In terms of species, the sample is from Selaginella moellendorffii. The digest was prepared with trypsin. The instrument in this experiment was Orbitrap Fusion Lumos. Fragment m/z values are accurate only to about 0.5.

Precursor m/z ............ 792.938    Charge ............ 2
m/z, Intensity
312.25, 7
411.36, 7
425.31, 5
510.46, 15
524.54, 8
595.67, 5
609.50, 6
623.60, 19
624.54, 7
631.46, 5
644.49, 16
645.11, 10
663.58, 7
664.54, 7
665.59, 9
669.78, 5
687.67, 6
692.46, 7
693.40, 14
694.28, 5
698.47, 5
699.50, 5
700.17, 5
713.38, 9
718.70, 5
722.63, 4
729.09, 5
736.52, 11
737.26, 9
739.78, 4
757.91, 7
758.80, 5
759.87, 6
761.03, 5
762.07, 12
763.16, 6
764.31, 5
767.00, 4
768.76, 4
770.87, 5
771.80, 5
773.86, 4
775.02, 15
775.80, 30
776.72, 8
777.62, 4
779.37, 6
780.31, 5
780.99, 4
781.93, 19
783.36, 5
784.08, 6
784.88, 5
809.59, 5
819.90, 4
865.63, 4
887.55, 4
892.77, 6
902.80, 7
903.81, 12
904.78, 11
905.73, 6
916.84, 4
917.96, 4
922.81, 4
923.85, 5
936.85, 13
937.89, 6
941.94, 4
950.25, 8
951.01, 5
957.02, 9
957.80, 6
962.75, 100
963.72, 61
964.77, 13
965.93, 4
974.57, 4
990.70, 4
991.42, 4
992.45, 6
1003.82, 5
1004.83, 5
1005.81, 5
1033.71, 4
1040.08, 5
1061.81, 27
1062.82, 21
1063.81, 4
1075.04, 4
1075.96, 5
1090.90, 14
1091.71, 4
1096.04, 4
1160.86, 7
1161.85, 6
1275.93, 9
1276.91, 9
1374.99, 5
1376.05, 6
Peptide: IPVDVVPSFDVLER (98%)
Modified residues: none
Theoretical neutral mass: 1583.8559 Da
Intensity explained: 37%
Backbone bonds with an ion: 8 of 13
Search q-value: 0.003
Observed mass: 1583.861 Da
Residues whose order the peaks leave open: S8-F9, D10-R14
Fragment assignments:
  425.31 b4
  524.54 b5
  595.67 a6
  623.60 b6
  624.54 b6 iso1
  631.46 y5
  736.52 y13^2
  865.63 y7
  936.85 b9-H2O
  937.89 b9-H2O iso1
  962.75 y8
  963.72 y8 iso1
  1061.81 y9
  1062.82 y9 iso1
  1160.86 y10
  1161.85 y10 iso1
  1275.93 y11
  1276.91 y11 iso1
  1374.99 y12